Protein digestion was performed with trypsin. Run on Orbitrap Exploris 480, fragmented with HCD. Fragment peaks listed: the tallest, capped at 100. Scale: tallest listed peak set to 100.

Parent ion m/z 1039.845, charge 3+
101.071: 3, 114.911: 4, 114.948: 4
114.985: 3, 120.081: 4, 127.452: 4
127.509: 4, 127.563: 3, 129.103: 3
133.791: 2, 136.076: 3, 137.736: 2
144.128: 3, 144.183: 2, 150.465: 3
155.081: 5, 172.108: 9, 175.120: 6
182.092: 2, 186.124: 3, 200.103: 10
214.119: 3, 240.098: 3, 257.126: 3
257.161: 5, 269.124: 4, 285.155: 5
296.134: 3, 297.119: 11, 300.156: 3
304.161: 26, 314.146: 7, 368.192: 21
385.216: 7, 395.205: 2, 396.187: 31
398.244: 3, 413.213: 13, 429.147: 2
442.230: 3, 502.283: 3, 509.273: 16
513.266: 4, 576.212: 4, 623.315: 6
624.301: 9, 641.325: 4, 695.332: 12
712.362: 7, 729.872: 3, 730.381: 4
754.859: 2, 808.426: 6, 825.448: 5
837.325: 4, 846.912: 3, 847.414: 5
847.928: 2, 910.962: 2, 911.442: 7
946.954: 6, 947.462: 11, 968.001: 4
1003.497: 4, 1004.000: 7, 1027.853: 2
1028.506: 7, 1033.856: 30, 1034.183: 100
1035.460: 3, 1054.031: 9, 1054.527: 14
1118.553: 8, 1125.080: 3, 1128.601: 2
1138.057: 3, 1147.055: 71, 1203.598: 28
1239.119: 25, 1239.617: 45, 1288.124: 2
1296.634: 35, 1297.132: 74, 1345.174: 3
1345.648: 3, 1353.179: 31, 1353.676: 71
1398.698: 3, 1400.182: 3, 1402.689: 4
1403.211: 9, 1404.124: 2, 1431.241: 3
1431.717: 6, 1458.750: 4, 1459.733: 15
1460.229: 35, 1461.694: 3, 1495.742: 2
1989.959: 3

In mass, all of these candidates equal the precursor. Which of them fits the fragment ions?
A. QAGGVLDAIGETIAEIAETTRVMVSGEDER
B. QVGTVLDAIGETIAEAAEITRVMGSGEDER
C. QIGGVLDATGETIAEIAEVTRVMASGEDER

It's A: QAGGVLDAIGETIAEIAETTRVMVSGEDER. Count the b and y ions that match: 25 for A, 3 for B and 2 for C.

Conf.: 90%
Ion assignments: 175.12 y1; 304.16 y2; 396.19 y7²⁺; 754.86 y13²⁺; 846.91 y15²⁺; 911.44 y16²⁺; 946.95 y17²⁺; 1003.50 y18²⁺; 1054.03 y19²⁺; 1118.55 y20²⁺; 1147.06 y21²⁺; 1203.60 y22²⁺; 1239.12 y23²⁺; 1296.63 y24²⁺; 1353.18 y25²⁺; 1402.69 y26²⁺; 1431.24 y27²⁺; 1459.73 y28²⁺; 200.10 b2; 257.13 b3; 314.15 b4; 413.21 b5; 641.33 b7; 712.36 b8; 825.45 b9; 1138.06 y21-H2O²⁺; 1288.12 y24-NH3²⁺; 182.09 b2-H2O; 240.10 b3-NH3; 296.13 b4-H2O; 297.12 b4-NH3; 395.21 b5-H2O; 509.27 b6-NH3; 623.32 b7-H2O; 624.30 b7-NH3; 695.33 b8-NH3; 808.43 b9-NH3; 1398.70 b28-H2O²⁺; 101.07 a1; 172.11 a2; 1033.86 precursor-H2O³⁺; 1034.18 precursor-NH3³⁺; 214.12 int GGV; 285.16 int AGGV; 300.16 int LDA; 847.41 y15²⁺ 13C; 947.46 y17²⁺ 13C; 1004.00 y18²⁺ 13C; 1054.53 y19²⁺ 13C; 1239.62 y23²⁺ 13C; 1297.13 y24²⁺ 13C; 1353.68 y25²⁺ 13C; 1460.23 y28²⁺ 13C